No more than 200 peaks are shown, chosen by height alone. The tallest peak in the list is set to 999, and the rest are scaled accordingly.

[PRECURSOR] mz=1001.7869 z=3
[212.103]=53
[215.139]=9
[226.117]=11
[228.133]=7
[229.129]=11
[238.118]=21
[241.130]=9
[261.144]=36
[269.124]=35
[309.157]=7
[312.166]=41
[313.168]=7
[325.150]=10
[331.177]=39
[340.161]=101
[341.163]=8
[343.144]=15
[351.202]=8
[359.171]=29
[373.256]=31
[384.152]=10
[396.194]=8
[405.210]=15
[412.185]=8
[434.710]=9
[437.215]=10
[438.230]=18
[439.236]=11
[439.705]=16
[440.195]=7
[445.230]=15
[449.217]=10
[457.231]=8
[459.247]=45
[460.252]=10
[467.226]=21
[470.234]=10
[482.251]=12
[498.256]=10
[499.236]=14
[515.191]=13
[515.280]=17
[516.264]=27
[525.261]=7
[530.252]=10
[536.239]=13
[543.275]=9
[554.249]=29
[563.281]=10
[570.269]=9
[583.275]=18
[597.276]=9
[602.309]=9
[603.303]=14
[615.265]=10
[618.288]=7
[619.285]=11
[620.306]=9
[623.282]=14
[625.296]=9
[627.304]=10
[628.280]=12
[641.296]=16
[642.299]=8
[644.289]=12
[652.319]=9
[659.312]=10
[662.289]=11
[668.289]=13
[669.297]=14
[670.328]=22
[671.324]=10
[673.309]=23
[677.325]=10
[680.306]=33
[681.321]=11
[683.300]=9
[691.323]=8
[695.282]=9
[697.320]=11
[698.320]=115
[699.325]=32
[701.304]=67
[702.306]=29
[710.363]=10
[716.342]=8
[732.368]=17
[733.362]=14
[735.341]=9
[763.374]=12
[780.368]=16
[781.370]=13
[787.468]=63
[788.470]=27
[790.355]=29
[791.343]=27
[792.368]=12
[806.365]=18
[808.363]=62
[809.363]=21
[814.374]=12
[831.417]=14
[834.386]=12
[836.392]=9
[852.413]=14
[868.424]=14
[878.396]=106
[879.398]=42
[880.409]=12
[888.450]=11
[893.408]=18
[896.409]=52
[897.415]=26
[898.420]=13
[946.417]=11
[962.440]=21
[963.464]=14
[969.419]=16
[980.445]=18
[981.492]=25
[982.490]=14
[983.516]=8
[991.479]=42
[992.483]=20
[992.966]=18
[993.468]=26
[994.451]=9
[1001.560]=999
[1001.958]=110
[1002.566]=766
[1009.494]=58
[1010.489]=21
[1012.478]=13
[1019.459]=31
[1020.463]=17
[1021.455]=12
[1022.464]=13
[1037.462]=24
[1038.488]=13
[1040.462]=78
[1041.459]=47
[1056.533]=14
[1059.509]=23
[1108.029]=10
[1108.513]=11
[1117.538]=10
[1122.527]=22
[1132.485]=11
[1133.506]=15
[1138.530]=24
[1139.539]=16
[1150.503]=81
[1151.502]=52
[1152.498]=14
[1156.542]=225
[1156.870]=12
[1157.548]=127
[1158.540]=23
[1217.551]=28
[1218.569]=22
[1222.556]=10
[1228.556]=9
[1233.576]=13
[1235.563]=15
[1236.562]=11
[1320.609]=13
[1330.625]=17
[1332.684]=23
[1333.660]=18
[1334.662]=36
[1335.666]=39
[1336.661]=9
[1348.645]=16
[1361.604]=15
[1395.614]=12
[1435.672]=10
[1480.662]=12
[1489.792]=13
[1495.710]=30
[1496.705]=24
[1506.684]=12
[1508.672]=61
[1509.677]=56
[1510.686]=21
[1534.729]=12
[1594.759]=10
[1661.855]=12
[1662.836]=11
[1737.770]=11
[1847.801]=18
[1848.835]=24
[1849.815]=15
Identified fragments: 212.103 internal PGG | 226.117 internal GAP | 261.144 y(2) | 269.124 internal PGGG | 340.161 internal PGGGA | 341.163 internal PGGGA isotope | 343.144 internal GGMP | 359.171 internal PGGF | 405.210 b(3) | 437.215 internal PGGGAP | 440.195 internal PGGMP | 459.247 y(4) | 460.252 y(4) isotope | 467.226 internal PPSGGA | 498.256 y(5)-H2O | 516.264 y(5) | 563.281 b(5) | 603.303 y(6) | 620.306 b(6) | 659.312 b(7)-H2O | 677.325 b(7) | 780.368 a(8) | 781.370 a(8) isotope | 790.355 b(8)-H2O | 791.343 b(8)-NH3 | 808.363 b(8) | 809.363 b(8) isotope | 962.440 b(10) | 1019.459 b(11) | 1020.463 b(11) isotope | 1059.509 y(12) | 1132.485 b(12)-H2O | 1138.530 y(13)-H2O | 1139.539 y(13)-H2O isotope | 1150.503 b(12) | 1151.502 b(12) isotope | 1152.498 b(12) 2nd isotope | 1156.542 y(13) | 1157.548 y(13) isotope | 1361.604 b(15) | 1480.662 a(16) | 1495.710 y(18) | 1496.705 y(18) isotope | 1508.672 b(16) | 1509.677 b(16) isotope | 1510.686 b(16) 2nd isotope | 1847.801 b(21)
Match: LYQSAGGMPGGMPGGFPGGGAPPSGGASSGPTIE [probable]
Mods: none
Elemental formula: C129H195N35O44S2
Calculated mass: 3002.3539 Da
Error: -5.0 ppm
Intensity explained: 25%
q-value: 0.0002
Peptide ends: one end was not made by the enzyme
Residues the ladder does not order: L1-Q3, S4-A5, P9-G10, P13-G15, P17-A21, P23-S28, P31-T32, I33-E34

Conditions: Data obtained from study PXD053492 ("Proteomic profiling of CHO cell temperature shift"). In terms of species, the sample is from Cricetulus griseus. Enzyme: trypsin. For these measurements the instrument was Orbitrap Eclipse and fragmentation was done by HCD.